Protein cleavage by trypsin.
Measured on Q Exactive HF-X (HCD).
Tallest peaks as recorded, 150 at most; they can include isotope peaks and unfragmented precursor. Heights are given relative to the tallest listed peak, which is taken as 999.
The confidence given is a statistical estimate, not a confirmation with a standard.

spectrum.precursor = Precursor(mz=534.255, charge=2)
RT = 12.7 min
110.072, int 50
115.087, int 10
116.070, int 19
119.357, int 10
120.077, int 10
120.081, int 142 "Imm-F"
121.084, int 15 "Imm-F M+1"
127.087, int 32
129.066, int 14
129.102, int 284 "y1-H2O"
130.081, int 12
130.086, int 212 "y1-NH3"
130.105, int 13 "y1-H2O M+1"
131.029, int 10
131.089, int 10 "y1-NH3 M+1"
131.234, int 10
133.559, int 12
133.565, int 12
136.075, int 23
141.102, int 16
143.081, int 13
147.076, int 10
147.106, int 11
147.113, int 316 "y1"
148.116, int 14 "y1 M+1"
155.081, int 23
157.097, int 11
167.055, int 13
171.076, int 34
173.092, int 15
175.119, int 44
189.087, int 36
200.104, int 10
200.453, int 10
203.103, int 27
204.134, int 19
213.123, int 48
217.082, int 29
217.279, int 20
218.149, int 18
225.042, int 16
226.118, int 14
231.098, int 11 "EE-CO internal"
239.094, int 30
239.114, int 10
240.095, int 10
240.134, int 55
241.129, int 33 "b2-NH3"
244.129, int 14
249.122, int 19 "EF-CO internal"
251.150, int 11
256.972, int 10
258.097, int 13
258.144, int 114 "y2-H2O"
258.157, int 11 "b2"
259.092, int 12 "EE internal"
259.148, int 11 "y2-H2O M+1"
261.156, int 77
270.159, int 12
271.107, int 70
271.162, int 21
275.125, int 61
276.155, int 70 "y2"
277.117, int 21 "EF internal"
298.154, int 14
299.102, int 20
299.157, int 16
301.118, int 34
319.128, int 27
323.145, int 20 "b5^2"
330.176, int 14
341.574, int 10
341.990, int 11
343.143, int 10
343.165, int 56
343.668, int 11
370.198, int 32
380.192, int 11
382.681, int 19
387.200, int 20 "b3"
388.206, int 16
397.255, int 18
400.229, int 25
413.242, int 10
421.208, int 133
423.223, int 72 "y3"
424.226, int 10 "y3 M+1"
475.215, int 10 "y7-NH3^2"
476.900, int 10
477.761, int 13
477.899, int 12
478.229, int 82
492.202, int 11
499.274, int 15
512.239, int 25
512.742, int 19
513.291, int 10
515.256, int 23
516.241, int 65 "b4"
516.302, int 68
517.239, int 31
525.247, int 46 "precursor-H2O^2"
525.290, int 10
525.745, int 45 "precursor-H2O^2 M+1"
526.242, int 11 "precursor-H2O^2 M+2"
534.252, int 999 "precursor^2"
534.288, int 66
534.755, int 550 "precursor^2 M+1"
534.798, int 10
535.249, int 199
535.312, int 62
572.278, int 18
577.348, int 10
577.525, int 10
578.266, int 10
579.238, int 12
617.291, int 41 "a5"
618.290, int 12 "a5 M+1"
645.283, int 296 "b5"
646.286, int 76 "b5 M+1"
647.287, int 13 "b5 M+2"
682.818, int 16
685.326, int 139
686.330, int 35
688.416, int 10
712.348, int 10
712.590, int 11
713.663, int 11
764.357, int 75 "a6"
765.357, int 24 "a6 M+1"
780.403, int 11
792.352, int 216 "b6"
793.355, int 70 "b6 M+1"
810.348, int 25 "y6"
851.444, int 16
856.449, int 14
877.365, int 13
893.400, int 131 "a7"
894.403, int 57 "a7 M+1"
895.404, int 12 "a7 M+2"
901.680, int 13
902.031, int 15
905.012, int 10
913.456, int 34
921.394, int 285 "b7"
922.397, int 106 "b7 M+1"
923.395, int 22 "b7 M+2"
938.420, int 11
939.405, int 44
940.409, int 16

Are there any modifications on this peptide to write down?
None.

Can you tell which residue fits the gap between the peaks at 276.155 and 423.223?
gap=147.068; residue=phenylalanine (F); residue mass=147.068

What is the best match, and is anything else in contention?
1. TREEEFEK: confident

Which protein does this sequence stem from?
Prefoldin beta-like protein (A0A0F7SM99), residues 98 to 105.

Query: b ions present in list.
b2, b3, b4, b5, b6 and b7.

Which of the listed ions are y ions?
y1, y2, y3 and y6.

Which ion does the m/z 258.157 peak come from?
Ion b2 is the peak at m/z 258.157: the first 2 residues (TR), charge 1+.